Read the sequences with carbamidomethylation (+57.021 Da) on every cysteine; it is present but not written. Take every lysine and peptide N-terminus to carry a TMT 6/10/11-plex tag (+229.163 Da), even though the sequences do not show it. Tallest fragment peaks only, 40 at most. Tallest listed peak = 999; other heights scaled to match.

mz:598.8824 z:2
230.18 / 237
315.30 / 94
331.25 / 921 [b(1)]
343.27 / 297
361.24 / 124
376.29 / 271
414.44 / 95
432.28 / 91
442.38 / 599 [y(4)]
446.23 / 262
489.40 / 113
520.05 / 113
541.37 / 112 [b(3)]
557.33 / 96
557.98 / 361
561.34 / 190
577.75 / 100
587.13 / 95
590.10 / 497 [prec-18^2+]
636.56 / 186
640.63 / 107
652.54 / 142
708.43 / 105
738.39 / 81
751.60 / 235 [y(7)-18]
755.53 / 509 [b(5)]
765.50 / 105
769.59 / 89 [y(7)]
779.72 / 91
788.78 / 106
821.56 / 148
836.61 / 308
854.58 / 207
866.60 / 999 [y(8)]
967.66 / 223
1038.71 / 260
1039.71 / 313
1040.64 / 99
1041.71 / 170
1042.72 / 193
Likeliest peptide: TPITLLGPR
Est. probability: 0.70
Measured neutral mass: 1195.750 Da

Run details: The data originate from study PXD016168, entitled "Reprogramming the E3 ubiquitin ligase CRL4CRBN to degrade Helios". Species of origin: Homo sapiens. Digested with trypsin. The instrument was Orbitrap Fusion Lumos, and the fragmentation method was CID. Expect fragment mass errors of up to 0.5 m/z.